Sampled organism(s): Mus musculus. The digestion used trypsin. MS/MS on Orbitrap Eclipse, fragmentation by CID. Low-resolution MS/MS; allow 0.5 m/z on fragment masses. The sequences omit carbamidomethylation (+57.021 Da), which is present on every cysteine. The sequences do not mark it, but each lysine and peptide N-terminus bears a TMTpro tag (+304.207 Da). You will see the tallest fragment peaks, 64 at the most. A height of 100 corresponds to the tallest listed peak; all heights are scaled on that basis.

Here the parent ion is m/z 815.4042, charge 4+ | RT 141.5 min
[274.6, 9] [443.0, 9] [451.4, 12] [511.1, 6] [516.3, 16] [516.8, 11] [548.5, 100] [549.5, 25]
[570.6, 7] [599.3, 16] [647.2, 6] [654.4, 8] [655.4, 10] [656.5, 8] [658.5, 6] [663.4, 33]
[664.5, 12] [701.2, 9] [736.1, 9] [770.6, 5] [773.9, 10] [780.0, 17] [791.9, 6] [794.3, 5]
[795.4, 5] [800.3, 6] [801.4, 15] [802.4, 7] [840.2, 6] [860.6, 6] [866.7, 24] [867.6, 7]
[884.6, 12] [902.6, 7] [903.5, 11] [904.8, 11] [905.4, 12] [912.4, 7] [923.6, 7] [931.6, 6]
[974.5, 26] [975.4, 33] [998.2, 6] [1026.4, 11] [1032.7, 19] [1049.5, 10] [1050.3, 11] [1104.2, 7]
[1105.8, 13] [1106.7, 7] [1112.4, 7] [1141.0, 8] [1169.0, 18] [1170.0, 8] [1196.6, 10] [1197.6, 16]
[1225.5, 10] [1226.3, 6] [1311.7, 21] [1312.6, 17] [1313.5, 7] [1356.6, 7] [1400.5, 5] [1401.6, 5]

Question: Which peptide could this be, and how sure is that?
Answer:
1. DYAFTFFDPNDPACQEILFDPK | confident

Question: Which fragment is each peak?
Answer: 451.4 = y1+, 548.5 = y2+, 663.4 = y3+, 923.6 = y5+, 1105.8 = y16++, 654.4 = b3+, 801.4 = b4+, 902.6 = b5+, 1049.5 = b6+, 1196.6 = b7+, 1311.7 = b8+, 903.5 = b13++, 1169.0 = b17++, 1225.5 = b18++, 884.6 = b5-H2O+, 974.5 = y14++ or b14-H2O++, 549.5 = y2+ 13C, 664.5 = y3+ 13C, 802.4 = b4+ 13C, 1312.6 = b8+ 13C

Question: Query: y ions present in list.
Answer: y1, y2, y3, y5 and y16.